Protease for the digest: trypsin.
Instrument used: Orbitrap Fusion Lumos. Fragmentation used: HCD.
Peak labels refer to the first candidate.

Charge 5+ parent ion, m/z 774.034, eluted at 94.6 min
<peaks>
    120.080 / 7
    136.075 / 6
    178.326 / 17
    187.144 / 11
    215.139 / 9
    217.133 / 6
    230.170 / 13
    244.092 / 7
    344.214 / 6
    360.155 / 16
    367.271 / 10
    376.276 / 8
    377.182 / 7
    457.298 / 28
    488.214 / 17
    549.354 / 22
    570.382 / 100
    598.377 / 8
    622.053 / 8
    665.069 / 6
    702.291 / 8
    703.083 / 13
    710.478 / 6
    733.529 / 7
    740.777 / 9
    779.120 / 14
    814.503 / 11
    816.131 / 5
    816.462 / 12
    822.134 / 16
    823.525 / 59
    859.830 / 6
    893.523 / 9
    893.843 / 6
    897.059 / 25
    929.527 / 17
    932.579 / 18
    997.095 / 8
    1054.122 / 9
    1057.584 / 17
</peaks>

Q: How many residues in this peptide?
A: Number of residues: 25.

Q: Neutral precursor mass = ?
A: 3865.134 Da, which is the difference m/z − 1.00728 multiplied by 5.

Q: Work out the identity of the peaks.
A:
376.276 y1+ +K[TMT6plex]
733.529 y2+ +K[TMT6plex]
367.271 y2++
710.478 y6++
823.525 y8++ +PE
549.354 y8+++
897.059 y9++ +F
598.377 y9+++
932.579 y10++ +A
622.053 y10+++
997.095 y11++ +E
665.069 y11+++
1054.122 y12++ +N
703.083 y12+++
740.777 y13+++ +L
779.120 y14+++ +D
822.134 y15+++ +E
859.830 y16+++ +I
344.214 b1+ +[TMT6plex]-N
457.298 b2+ +L
570.382 b3+ +I
814.503 b5+ +PF
929.527 b6+ +D
1057.584 b7+ +Q
187.144 int TI-CO
215.139 int TI
244.092 int DQ
360.155 int PFD
488.214 int PFDQ
120.080 imm F
230.170 intact tag

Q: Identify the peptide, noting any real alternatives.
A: [TMT6plex]-NLIPFDQMTIEDLNEAFPETK[TMT6plex]LDK[TMT6plex]K[TMT6plex] [99%]

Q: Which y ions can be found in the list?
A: y1, y2, y6, y8, y9, y10, y11, y12, y13, y14, y15 and y16.